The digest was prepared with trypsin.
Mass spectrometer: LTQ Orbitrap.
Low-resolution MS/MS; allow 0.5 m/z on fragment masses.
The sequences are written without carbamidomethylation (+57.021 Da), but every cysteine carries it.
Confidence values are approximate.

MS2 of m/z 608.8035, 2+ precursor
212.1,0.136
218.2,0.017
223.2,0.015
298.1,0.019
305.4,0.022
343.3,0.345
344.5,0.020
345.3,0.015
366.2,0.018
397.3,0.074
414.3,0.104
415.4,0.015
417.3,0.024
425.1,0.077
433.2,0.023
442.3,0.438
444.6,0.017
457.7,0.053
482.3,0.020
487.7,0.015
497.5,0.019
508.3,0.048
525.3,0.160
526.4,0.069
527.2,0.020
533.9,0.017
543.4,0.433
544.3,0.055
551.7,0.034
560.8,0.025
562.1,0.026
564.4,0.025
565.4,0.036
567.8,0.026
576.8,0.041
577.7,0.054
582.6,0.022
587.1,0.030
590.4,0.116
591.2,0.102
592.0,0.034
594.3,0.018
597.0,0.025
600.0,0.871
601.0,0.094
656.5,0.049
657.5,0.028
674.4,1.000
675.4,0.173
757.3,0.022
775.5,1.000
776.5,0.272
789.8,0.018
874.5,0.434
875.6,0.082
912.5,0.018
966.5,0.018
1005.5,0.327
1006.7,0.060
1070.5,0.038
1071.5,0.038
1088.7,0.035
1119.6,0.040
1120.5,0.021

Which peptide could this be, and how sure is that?
PNMVTPGSQSAK
Match confidence: 99%
Alternatives: none close

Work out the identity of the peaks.
ion	m/z
b(2)	212.1
y(2)	218.2
b(3)	343.3
a(4)	414.3
y(4)	433.2
b(4)	442.3
b(5)-H2O	525.3
b(5)	543.4
b(5)+i	544.3
p-H2O(2+)	600.0
y(7)-H2O	656.5
y(7)-H2O+i	657.5
y(7)	674.4
y(7)+i	675.4
y(8)-H2O	757.3
y(8)	775.5
y(8)+i	776.5
y(9)	874.5
y(9)+i	875.6
b(9)	912.5
y(10)	1005.5
y(10)+i	1006.7
b(11)	1070.5
y(11)	1119.6
y(11)+i	1120.5

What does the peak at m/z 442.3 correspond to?
The m/z 442.3 peak is b(4), meaning the first 4 residues (PNMV), charge 1+.